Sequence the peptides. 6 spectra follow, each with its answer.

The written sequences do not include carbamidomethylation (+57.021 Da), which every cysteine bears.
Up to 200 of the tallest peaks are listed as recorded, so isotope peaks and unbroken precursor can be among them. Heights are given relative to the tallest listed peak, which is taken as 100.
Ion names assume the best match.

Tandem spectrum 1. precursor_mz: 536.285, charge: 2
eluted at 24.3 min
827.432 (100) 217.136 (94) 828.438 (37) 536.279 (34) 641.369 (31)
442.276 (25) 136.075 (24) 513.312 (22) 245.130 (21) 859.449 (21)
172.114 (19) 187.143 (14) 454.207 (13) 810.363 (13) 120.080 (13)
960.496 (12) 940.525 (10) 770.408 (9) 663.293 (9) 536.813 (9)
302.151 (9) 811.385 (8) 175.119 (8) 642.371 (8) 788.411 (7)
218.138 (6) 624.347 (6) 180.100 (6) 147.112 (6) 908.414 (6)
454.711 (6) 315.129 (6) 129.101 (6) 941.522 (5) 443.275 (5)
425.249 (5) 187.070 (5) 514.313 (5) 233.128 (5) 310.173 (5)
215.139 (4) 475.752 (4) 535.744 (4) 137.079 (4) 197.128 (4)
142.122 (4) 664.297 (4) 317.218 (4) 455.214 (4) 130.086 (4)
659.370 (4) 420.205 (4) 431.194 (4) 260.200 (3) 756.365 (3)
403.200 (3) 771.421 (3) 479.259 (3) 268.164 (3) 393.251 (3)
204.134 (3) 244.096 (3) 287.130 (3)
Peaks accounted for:
y1	175.119
internal GE	187.070
a2	217.136
a2 isotope	218.138
b2	245.130
internal PAV	268.164
b3	302.151
internal GEQ	315.129
a4	403.200
y4-NH3	425.249
b4	431.194
y4	442.276
y4 isotope	443.275
y5	513.312
y5 isotope	514.313
p²⁺	536.279
y6-NH3	624.347
y6	641.369
y6 isotope	642.371
y7	770.408
y8	827.432
y8 isotope	828.438
y9	940.525
y9 isotope	941.522
Sequence: MLGEQAPAVR, 99%
Molecular formula: C45H78N14O14S
Backbone bonds with an ion: 7 of 9
Order taken from the database: P7-V9

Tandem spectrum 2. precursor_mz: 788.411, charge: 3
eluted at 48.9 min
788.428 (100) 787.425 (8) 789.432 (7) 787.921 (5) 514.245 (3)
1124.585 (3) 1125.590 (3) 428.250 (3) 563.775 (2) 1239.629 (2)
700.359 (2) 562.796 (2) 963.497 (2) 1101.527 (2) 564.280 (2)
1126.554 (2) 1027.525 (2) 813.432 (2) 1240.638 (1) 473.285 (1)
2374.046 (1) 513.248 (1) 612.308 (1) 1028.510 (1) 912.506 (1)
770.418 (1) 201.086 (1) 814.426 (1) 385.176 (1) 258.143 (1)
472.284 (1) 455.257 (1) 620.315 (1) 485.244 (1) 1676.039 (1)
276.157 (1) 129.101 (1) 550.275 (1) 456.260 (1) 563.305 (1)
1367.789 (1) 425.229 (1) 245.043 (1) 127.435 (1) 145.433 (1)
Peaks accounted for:
y1-H2O	129.101
internal AE	201.086
b4	385.176
y4	428.250
b9²⁺	514.245
y11²⁺	562.796
b10²⁺	563.775
b10²⁺ isotope	564.280
b11²⁺	620.315
y7	700.359
y8	813.432
y9	912.506
y10	1027.525
y11	1124.585
y11 isotope	1125.590
b10	1126.554
b11	1239.629
b11 isotope	1240.638
Sequence: (ac)-AAEAFTKHEVIPDVLASNPPSK, 90%
Molecular formula: C106H167N27O34
Backbone bonds with an ion: 9 of 21
Order taken from the database: A1-A4, F5-E9, A16-N18, P19-K22

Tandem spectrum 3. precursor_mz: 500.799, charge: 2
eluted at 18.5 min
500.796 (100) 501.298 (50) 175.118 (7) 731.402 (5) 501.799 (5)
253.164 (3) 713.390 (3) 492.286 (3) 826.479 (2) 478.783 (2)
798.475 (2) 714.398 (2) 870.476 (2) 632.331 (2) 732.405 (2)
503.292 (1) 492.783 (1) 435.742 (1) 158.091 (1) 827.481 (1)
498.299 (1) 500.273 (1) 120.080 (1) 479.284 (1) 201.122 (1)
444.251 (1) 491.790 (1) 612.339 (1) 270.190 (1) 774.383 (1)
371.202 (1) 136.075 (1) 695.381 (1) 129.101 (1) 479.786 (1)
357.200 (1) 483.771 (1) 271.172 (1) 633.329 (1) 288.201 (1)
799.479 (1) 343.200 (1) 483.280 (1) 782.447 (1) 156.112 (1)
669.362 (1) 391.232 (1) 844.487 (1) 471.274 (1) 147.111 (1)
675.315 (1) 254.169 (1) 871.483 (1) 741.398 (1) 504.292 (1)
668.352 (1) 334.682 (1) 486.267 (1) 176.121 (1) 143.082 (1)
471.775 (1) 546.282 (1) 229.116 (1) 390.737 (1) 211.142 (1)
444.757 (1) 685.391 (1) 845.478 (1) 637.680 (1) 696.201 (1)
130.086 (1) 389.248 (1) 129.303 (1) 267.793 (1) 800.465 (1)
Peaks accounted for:
y1-NH3	158.091
y1	175.118
y1 isotope	176.121
internal VE-CO	201.122
internal VE	229.116
b2-NH3	253.164
b2-NH3 isotope	254.169
b2	270.190
y2-NH3	271.172
y2	288.201
b6²⁺	357.200
y3	389.248
y7-NH3²⁺	435.742
y7²⁺	444.251
y7²⁺ isotope	444.757
y4-NH3	486.267
p-H2O²⁺	491.790
p-NH3²⁺	492.286
b4	498.299
p²⁺	500.796
p²⁺ isotope	501.298
p²⁺ 2nd isotope	501.799
y4	503.292
y4 isotope	504.292
b5	612.339
y5	632.331
y5 isotope	633.329
a6	685.391
b6-H2O	695.381
b6	713.390
b6 isotope	714.398
y6	731.402
y6 isotope	732.405
a7	798.475
a7 isotope	799.479
b7	826.479
b7 isotope	827.481
y7-NH3	870.476
y7-NH3 isotope	871.483
Sequence: LRVENTLR, 99%
Molecular formula: C42H77N15O13
Backbone bonds with an ion: 7 of 7
Order taken from the database: none

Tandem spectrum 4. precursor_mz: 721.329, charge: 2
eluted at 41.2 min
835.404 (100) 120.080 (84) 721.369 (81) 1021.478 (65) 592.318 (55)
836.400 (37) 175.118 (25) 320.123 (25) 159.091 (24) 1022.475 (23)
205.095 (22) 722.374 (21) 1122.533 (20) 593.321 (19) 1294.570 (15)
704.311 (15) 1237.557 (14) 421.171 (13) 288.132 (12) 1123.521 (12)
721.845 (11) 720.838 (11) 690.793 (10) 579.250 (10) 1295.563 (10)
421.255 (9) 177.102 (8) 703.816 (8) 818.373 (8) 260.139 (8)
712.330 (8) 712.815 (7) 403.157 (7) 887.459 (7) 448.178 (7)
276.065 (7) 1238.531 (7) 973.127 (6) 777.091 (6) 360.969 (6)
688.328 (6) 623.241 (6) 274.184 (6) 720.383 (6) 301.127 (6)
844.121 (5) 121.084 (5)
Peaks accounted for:
F immonium	120.080
F immonium isotope	121.084
W immonium	159.091
y1	175.118
a2	177.102
b2	205.095
internal TW-CO	260.139
y2	274.184
internal TW	288.132
internal WN	301.127
b3	320.123
b4-H2O	403.157
b4	421.171
y3	421.255
internal EGNF	448.178
y5	592.318
y5 isotope	593.321
p-H2O²⁺	712.330
p-NH3²⁺	712.815
y7-NH3	818.373
y7	835.404
y7 isotope	836.400
y8	1021.478
y8 isotope	1022.475
y9	1122.533
y10	1237.557
y11	1294.570
y11 isotope	1295.563
Sequence: FGDTWNEGNFVR, 99%
Molecular formula: C65H88N18O20
Backbone bonds with an ion: 9 of 11
Order taken from the database: N6-E7, G8-N9

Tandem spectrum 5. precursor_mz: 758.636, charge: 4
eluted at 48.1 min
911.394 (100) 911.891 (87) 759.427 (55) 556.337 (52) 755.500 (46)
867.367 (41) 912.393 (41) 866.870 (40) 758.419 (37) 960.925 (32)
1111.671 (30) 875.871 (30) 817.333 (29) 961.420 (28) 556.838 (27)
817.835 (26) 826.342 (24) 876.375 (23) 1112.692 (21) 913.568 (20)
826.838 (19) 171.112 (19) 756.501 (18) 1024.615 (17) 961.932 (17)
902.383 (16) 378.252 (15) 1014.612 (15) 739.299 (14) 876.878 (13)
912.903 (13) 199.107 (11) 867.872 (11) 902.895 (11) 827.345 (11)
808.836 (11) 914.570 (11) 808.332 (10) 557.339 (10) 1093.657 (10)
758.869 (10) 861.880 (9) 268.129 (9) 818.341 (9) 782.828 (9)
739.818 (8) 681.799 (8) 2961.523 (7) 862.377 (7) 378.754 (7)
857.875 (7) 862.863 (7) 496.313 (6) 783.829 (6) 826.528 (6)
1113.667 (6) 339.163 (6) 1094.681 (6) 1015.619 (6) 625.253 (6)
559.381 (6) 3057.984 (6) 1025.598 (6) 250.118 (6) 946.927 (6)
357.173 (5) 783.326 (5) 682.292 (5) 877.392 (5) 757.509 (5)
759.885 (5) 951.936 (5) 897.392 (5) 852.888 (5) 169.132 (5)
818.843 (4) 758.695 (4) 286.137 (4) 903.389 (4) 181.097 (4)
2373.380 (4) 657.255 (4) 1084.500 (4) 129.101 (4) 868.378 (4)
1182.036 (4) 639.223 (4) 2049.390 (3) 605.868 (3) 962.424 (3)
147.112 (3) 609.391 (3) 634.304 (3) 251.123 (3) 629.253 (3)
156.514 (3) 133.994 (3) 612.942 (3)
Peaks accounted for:
y1-H2O	129.101
y1	147.112
internal VA	171.112
internal PT-H2O	181.097
internal PT	199.107
internal PTS-H2O	268.129
internal PTS	286.137
internal PTSA	357.173
y7²⁺	378.252
y7²⁺ isotope	378.754
internal PVSVI	496.313
y11²⁺	556.337
y11²⁺ isotope	556.838
y11²⁺ 2nd isotope	557.339
y5	559.381
y12²⁺	605.868
internal PVSVIL	609.391
b12²⁺	625.253
a6	629.253
b6-H2O	639.223
b6	657.255
b13²⁺	681.799
b14²⁺	739.299
y7	755.500
y7 isotope	756.501
y7 2nd isotope	757.509
b15²⁺	782.828
b15²⁺ isotope	783.326
b15²⁺ 2nd isotope	783.829
b16-H2O²⁺	817.333
b16-H2O²⁺ isotope	817.835
b16-H2O²⁺ 2nd isotope	818.341
b16-H2O²⁺ 3rd isotope	818.843
b16²⁺	826.342
y8	826.528
b16²⁺ isotope	826.838
b16²⁺ 2nd isotope	827.345
b17-H2O²⁺	866.870
b17-H2O²⁺ isotope	867.367
b17-H2O²⁺ 2nd isotope	867.872
b17-H2O²⁺ 3rd isotope	868.378
b17²⁺	875.871
b17²⁺ isotope	876.375
b17²⁺ 2nd isotope	876.878
b18-H2O²⁺	902.383
b18²⁺	911.394
b18²⁺ isotope	911.891
b18²⁺ 2nd isotope	912.393
y9	913.568
y9 isotope	914.570
b19-H2O²⁺	951.936
b19²⁺	960.925
b19²⁺ isotope	961.420
y10	1014.612
y10 isotope	1015.619
y11-H2O	1093.657
y11	1111.671
Sequence: SEDSTHGPSVDHLDSSVAVPTSAPVSVILK, 99%
Molecular formula: C130H211N35O48
Backbone bonds with an ion: 15 of 29
Order taken from the database: S1-H6, G7-H12, P24-V25, S26-L29

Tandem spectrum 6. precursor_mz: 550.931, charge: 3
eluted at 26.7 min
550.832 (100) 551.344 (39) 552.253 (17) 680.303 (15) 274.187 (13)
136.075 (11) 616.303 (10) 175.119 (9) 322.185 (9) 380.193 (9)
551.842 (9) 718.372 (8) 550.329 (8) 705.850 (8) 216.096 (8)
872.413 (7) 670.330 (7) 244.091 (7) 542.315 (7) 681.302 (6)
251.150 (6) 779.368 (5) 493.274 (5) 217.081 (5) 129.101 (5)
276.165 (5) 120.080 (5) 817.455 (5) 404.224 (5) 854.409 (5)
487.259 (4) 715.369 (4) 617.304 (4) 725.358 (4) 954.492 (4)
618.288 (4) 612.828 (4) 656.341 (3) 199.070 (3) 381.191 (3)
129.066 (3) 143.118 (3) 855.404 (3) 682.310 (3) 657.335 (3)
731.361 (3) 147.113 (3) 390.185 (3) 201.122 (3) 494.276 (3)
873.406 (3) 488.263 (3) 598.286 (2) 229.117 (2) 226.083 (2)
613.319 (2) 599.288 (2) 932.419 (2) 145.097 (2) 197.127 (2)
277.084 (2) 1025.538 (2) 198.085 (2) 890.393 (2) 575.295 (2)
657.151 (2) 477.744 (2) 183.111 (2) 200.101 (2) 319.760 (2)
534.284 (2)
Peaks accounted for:
Y immonium	136.075
y1	175.119
b2	251.150
y2	276.165
b3	380.193
y6²⁺	390.185
y3	404.224
y4-CH4SO	487.259
y4-CH4SO isotope	488.263
b4	493.274
b4 isotope	494.276
y5-CH4SO	616.303
y5-CH4SO isotope	617.304
b5	656.341
y5	680.303
y5 isotope	681.302
y5 2nd isotope	682.310
y6-CH4SO	715.369
b6-H2O	725.358
y6	779.368
b7-H2O	854.409
b7	872.413
y7-H2O	890.393
Sequence: LHEIYSEVEM(ox)QTR, 99%
Molecular formula: C70H111N19O25S
Backbone bonds with an ion: 9 of 12
Order taken from the database: L1-H2, S6-E7, E9-M10

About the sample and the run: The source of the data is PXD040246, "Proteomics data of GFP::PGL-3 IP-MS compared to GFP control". Organism(s): Caenorhabditis elegans. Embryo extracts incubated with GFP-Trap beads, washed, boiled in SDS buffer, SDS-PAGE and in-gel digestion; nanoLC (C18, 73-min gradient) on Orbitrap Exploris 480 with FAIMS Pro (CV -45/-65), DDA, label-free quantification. Conditions of this sample: material: embryos; treatment: heat stress (26 °C); extract: GFP-Trap immunoprecipitation. Proteolysis: trypsin. Fragmentation: HCD; instrument: Orbitrap Exploris 480.